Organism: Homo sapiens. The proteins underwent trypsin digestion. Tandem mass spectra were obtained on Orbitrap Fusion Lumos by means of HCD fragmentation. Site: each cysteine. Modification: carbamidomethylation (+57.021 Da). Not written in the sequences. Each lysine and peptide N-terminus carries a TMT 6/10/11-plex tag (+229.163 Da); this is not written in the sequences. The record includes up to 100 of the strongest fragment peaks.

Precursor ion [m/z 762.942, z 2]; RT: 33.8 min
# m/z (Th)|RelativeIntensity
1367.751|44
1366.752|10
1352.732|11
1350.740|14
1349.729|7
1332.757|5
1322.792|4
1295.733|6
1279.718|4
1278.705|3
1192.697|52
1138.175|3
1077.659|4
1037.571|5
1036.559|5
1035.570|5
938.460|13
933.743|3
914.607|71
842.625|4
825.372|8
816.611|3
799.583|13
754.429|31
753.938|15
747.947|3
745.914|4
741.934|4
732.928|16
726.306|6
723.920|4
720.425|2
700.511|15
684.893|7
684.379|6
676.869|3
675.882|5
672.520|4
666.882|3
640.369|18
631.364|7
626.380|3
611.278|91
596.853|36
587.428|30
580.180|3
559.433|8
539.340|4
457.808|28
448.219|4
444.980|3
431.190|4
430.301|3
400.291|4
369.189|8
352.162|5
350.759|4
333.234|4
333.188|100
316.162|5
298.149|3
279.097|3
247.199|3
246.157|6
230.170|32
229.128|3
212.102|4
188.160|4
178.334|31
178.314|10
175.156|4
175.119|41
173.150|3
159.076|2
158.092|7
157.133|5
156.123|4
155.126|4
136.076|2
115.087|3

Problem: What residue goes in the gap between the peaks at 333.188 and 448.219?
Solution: For a gap of 115.031, the match is aspartate (D), with residue mass 115.027.

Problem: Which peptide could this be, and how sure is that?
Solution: KLVDYDSAR
ID confidence: firm

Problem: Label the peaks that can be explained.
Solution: Imm-Y = 136.076 | y1-NH3 = 158.092 | int(SA) = 159.076 | y1 = 175.119 | y2-NH3 = 229.128 | cleaved tag = 230.170 | y2 = 246.157 | int(DY) = 279.097 | y3-NH3 = 316.162 | y3 = 333.188 | y4-NH3 = 431.190 | y4 = 448.219 | b4 2+ = 457.808 | b5 2+ = 539.340 | a1 = 559.433 | b1 = 587.428 | b6 2+ = 596.853 | y5 = 611.278 | b7-H2O 2+ = 631.364 | b7 2+ = 640.369 | b8-H2O 2+ = 666.882 | a2 = 672.520 | b8 2+ = 675.882 | b2 = 700.511 | y6 = 726.306 | precursor-H2O 2+ = 753.938 | precursor-NH3 2+ = 754.429 | b3 = 799.583 | y7 = 825.372 | b4 = 914.607 | y8 = 938.460 | b5 = 1077.659 | b6 = 1192.697 | b7 = 1279.718 | b8-H2O = 1332.757

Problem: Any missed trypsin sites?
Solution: The sequence shows 1: after K1.